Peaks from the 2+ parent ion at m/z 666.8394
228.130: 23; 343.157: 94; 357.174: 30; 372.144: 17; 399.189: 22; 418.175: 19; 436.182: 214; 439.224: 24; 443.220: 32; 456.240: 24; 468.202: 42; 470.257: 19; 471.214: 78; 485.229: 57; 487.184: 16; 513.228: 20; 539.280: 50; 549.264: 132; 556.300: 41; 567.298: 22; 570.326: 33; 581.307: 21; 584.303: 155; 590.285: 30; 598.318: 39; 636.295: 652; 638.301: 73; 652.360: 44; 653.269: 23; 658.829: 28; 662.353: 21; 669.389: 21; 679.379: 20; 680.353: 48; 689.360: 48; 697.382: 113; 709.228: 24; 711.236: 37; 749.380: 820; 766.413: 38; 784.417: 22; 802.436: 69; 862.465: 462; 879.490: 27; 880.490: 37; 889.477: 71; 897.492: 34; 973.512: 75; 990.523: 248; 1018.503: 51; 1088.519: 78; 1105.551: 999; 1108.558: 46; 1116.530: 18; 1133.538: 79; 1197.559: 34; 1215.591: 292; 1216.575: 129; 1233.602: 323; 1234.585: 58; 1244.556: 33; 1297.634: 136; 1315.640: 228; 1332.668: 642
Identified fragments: 436.182 -> y3+; 549.264 -> y4+; 636.295 -> y5+; 749.380 -> y6+; 862.465 -> y7+; 990.523 -> y8+; 1105.551 -> y9+; 1233.602 -> y10+; 228.130 -> b2+; 343.157 -> b3+; 471.214 -> b4+; 584.303 -> b5+; 697.382 -> b6+; 784.417 -> b7+; 897.492 -> b8+; 418.175 -> y3-H2O+; 973.512 -> y8-NH3+; 1088.519 -> y9-NH3+; 1215.591 -> y10-H2O+; 1216.575 -> y10-NH3+; 679.379 -> b6-H2O+; 680.353 -> b6-NH3+; 766.413 -> b7-H2O+; 879.490 -> b8-H2O+; 443.220 -> a4+; 556.300 -> a5+; 669.389 -> a6+; 1332.668 -> precursor+; 357.174 -> internal-DQL; 470.257 -> internal-DQLL; 485.229 -> internal-QDQL
Potential peptides:
1. VQDQLLSIC(+57.02)EK [99%]
Mods: carbamidomethylation on C9
Monoisotopic mass: 1331.6755 Da
Bond coverage: 8 of 10
Species: Periconia digitata
Neutral mass: 1331.664 Da
Residues whose order the peaks leave open: C9-K11
Further peaks fit a co-eluting peptide: VTDESLVEWQK [z=2] - 590.285 -> y4+; 689.360 -> y5+; 802.436 -> y6+; 1133.538 -> y9+; 1234.585 -> y10+

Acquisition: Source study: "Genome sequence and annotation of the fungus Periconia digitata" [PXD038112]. The sample is from Periconia digitata. Sample conditions: strain: Y3 (CNCM I-4278); material: mycelium. Proteolysis: trypsin. Recorded on timsTOF Pro.